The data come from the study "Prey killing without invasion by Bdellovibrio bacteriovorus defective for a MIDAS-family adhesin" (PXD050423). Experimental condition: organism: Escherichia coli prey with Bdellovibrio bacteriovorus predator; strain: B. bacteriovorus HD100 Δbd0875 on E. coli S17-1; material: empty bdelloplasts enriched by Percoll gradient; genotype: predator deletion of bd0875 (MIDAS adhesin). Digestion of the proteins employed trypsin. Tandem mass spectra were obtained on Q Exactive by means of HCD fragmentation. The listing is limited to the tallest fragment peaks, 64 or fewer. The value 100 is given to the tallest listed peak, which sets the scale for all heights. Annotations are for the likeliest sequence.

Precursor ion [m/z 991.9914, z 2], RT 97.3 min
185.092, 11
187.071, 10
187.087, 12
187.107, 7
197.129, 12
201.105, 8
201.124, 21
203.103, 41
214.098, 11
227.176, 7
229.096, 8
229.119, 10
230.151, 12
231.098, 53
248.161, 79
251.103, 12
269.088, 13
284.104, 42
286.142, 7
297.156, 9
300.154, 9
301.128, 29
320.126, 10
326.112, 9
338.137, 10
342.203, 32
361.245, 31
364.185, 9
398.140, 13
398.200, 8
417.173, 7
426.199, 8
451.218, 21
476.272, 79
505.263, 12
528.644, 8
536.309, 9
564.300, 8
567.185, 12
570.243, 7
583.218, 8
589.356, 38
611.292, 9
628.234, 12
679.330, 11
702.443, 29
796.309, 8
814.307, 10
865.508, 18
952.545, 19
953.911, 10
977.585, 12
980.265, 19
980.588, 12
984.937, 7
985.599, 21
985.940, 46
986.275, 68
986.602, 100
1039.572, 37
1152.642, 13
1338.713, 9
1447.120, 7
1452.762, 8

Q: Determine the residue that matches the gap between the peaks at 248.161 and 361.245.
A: Between the peaks lies a gap of 113.084, matching leucine or isoleucine (L/I), for which the residue mass is 113.084.

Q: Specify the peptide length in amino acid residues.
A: Residues: 17.

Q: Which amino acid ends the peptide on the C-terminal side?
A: Lysine, written K.

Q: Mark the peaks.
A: 248.161 y2, 361.245 y3, 476.272 y4, 589.356 y5, 702.443 y6, 865.508 y7, 952.545 y8, 1039.572 y9, 1152.642 y10, 1338.713 y12, 1452.762 y13, 231.098 b2, 417.173 b3, 230.151 y2-H2O, 628.234 b5-NH3, 814.307 b7-NH3, 203.103 a2, 300.154 int. GEL, 320.126 int. SSY-H2O, 338.137 int. SSY, 342.203 int. LID, 364.185 int. SYL, 451.218 int. LSSY, 505.263 int. YLID

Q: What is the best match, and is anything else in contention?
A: TEWNNGELSSYLIDITK, probability 0.99

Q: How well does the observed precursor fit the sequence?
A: The calculated m/z comes out at 991.9889, for an error of +2.5 ppm.